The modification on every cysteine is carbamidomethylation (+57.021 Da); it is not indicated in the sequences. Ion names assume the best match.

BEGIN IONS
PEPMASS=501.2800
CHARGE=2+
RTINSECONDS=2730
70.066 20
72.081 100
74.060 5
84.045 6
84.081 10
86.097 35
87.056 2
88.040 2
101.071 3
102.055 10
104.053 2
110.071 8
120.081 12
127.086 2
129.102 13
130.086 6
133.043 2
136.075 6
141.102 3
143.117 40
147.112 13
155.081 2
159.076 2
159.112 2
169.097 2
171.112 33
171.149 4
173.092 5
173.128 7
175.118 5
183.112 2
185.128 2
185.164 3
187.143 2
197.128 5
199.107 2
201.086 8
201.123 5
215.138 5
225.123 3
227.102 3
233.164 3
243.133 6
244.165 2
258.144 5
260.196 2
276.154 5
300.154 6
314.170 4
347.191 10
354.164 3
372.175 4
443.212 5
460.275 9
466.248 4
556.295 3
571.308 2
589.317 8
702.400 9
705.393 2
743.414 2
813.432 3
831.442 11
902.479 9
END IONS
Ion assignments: V immonium 72.081, E-H2O immonium 84.045, K-NH3 immonium 84.081, L/I immonium 86.097, E immonium 102.055, y1-H2O 129.102, y1-NH3 130.086, a2 143.117, y1 147.112, b2 171.112, internal AE-CO 173.092, internal LA 185.128, internal AE 201.086, internal EI-CO 215.138, internal EI-H2O 225.123, internal EI 243.133, y2-H2O 258.144, y2 276.154, b3 300.154, internal AEI 314.170, y3 347.191, internal EIE-H2O 354.164, internal EIE 372.175, internal AEIE 443.212, y4 460.275, y5-H2O 571.308, y5 589.317, y6 702.400, y7-H2O 813.432, y7 831.442, y8 902.479
First choice: VAEIELAEK (0.99)
Mods: none
Precursor mass error: +1.4 ppm
Backbone bonds with an ion: 8 of 8
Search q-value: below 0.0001
Taxon: Sparus aurata
Observed mass: 1000.545 Da

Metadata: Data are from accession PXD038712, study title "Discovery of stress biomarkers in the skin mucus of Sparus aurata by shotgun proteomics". Sample source (organism): Sparus aurata. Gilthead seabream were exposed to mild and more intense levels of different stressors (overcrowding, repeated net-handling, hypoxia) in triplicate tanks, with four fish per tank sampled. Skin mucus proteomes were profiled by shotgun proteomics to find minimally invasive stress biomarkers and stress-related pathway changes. The sample: material: skin mucus; treatment: hypoxia. Digestion enzyme: trypsin. Which instrument? Q Exactive.